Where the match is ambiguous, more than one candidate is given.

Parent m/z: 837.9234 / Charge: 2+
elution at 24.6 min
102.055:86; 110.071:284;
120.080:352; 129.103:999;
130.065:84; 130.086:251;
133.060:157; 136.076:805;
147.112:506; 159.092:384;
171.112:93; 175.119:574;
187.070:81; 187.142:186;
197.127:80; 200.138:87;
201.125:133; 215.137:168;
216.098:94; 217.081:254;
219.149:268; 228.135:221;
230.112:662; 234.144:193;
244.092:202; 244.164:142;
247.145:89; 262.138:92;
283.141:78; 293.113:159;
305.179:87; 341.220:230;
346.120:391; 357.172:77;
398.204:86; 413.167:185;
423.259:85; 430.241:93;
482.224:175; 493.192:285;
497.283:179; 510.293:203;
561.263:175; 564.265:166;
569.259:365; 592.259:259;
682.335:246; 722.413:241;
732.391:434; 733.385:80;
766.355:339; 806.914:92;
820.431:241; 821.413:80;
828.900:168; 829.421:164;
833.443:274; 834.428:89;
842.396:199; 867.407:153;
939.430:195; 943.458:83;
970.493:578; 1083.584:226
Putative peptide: TDEFVIHTPTQTASK - confident
Modified residues: none
Monoisotopic mass: 1673.8261 Da
Matched intensity: 44%
Fragment assignments:
102.055,imm(E)
110.071,imm(H)
120.080,imm(F)
129.103,y(1)-H2O
130.086,y(1)-NH3
147.112,y(1)
217.081,b(2)
234.144,y(2)
305.179,y(3)
346.120,b(3)
493.192,b(4)
497.283,internal FVIH
564.265,a(5)
592.259,b(5)
732.391,y(7)
828.900,precursor-H2O++
829.421,precursor-NH3++
833.443,y(8)
842.396,b(7)
943.458,b(8)
970.493,y(9)
1083.584,y(10)

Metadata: In terms of species, the sample is from Arabidopsis thaliana. The sample: strain: Col-0; material: seedling nuclei; time: 15-day-old seedlings; medium: MS medium with 1% sucrose; extract: nuclear protein extract. Digestion enzyme: trypsin. Acquisition instrument: Q Exactive Plus.